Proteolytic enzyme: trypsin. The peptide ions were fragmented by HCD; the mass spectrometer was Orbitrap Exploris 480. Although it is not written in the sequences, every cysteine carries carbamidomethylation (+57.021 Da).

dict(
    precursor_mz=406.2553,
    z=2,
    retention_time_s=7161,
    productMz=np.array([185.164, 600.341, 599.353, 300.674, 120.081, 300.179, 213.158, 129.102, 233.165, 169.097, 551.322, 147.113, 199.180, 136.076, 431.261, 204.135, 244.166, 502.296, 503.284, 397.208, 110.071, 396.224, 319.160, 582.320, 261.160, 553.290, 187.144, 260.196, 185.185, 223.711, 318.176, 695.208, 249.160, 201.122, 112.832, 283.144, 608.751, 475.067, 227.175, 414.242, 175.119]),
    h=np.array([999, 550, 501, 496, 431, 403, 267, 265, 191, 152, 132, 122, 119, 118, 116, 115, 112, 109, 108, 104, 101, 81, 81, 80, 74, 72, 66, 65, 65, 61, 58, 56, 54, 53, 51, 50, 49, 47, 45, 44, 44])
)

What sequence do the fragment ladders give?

Converting the precursor at m/z 406.2553 (2+) to neutral mass gives 810.496 Da.

Start at 19.018 (water plus a proton) and follow the y series from the C-terminus:
y1 147.113: +128.095 = K
y2 204.135: +57.022 = G
y3 318.176: +114.041 = N
y4 431.261: +113.085 = L/I
y5 502.296: +71.035 = A
y6 599.353: +97.057 = P
Last y ion to whole peptide (MH+): 212.15 = a gap that fits L/I + V (order open)

That gives <gap 212.15>PALNGK; these steps do not settle the rest. I and L are not distinguished.

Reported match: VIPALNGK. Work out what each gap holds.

212.15 Da is VI, whose residues add up to 212.152.
Peptide mass: 810.496 Da (calculated).

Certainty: 99%
Ions assigned: 185.16 a2, 599.35 y6, 300.18 y6 2+, 213.16 b2, 129.10 y1-H2O, 169.10 int PA, 147.11 y1, 431.26 y4, 204.14 y2, 502.30 y5, 396.22 int PALN, 582.32 y6-NH3, 318.18 y3, 414.24 y4-NH3